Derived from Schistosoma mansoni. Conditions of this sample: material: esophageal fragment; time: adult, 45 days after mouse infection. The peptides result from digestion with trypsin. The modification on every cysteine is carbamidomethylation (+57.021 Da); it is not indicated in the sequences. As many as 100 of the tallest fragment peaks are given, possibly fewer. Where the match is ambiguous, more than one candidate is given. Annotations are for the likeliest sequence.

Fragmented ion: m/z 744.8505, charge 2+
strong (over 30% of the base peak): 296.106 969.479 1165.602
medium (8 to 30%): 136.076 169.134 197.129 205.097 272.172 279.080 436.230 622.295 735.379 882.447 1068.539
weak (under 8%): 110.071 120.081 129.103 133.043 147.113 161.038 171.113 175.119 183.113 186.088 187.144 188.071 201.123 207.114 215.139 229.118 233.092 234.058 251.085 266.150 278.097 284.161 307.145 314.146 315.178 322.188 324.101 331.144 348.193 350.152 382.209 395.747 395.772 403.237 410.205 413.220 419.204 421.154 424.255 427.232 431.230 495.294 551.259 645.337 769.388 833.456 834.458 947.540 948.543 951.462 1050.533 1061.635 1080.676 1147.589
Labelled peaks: 175.119 is y1 +R | 322.188 is y2 +F | 436.230 is y3 +N | 551.259 is y4 +D | 622.295 is y5 +A | 735.379 is y6 +L | 882.447 is y7 +F | 969.479 is y8 +S | 1068.539 is y9 +V | 1165.602 is y10 +P | 324.101 is b2 +CY | 421.154 is b3 +P | 419.204 is y3-17 | 951.462 is y8-18 | 1050.533 is y9-18 | 1147.589 is y10-18 | 133.043 is a1 | 296.106 is a2 | 169.134 is internal PV-28 | 197.129 is internal PV | 266.150 is internal PVS-18 | 284.161 is internal PVS | 348.193 is internal SFL | 431.230 is internal PVSF | 120.081 is imm F | 136.076 is imm Y
Proposed sequence: CYPVSFLADNFR (confidence 99%)
Chemical formula: C68H97N17O19S
Cleavages seen: 10 of 11
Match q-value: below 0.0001
Protein's organism: Schistosoma mansoni
Precursor neutral mass: 1487.686 Da
Residues the ladder does not order: C1-Y2